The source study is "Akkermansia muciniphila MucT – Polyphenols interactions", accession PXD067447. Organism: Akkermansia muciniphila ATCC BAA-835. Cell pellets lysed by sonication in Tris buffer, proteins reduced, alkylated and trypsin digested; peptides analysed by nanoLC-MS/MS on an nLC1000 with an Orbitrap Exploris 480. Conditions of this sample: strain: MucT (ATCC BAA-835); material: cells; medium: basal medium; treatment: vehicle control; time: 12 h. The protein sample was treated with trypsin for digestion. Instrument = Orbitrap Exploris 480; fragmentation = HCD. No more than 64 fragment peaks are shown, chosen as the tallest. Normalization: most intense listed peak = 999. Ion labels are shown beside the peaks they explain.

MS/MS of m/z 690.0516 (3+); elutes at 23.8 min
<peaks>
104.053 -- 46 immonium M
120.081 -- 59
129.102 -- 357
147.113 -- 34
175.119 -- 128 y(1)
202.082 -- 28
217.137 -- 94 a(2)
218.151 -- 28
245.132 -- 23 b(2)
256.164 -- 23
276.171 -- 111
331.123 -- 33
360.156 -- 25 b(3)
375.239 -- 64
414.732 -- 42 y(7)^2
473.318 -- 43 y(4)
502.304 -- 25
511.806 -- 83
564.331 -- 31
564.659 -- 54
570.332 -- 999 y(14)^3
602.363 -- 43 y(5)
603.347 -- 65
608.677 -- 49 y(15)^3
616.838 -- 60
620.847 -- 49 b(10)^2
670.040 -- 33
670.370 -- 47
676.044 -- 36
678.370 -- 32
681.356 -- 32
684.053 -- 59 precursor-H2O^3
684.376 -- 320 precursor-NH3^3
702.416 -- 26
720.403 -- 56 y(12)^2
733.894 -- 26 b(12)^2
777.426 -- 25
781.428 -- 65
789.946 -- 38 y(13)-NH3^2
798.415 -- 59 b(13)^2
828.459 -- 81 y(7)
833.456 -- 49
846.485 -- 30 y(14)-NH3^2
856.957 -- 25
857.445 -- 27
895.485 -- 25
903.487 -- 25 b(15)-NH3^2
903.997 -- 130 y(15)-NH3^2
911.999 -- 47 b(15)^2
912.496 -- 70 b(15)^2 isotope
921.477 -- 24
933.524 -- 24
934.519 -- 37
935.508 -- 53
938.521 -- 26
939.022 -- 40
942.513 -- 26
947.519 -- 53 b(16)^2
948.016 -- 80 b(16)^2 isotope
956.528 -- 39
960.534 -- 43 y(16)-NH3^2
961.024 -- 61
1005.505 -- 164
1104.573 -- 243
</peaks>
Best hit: MLDIRVIRENPEEVKAR
How sure: confident, 99%
Lower-ranked matches: n/a
Modified residues: none | Formula: C88H154N28O27S | Precursor error: +3.4 ppm | Share of listed intensity explained: 55% | Bond coverage: 8 of 16 | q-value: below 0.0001 | Protein match: Serine--tRNA ligase (serS, B2UPP6) | Location: 1-17 | Taxon: Akkermansia muciniphila | Order not fixed by the main ion series: M1-L2, I4-R5, V6-N10, P11-E12, V14-K15